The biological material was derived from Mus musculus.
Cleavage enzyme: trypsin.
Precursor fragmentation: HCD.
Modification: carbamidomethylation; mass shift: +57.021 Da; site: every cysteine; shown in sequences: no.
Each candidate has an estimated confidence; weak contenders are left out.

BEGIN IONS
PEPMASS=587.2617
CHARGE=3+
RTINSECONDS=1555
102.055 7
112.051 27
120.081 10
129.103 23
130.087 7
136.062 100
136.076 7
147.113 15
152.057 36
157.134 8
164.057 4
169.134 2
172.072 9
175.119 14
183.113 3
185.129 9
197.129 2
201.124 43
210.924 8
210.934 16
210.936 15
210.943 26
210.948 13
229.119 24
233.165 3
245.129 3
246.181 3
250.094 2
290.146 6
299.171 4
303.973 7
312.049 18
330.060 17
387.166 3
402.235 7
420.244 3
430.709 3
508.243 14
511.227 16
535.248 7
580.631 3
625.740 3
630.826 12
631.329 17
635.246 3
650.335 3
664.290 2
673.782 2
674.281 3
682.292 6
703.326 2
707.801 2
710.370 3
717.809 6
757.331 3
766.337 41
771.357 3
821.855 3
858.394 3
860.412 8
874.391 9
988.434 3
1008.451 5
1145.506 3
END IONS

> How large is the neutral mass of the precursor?
With 1.00728 as the proton mass, (m/z − 1.00728) × 3 = 1758.763 Da.

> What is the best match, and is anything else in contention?
VEPAW(+31.99)HDQDETSSVK [probable]

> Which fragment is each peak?
  201.124 a_2
  766.337 y_13^2
  229.119 b_2
  129.103 y_1-H2O
  511.227 y_13^3
  147.113 y_1
  130.087 y_1-NH3
  402.235 y_4-H2O
  102.055 immonium E
  717.809 y_12^2
  682.292 y_11^2
  1008.451 y_9
  387.166 PAW(+31.99) internal
  674.281 y_11-NH3^2 M+1
  650.335 y_6
  1145.506 y_10
  757.331 y_13-H2O^2
  821.855 y_14-H2O^2
  246.181 y_2
  420.244 y_4
  673.782 y_11-NH3^2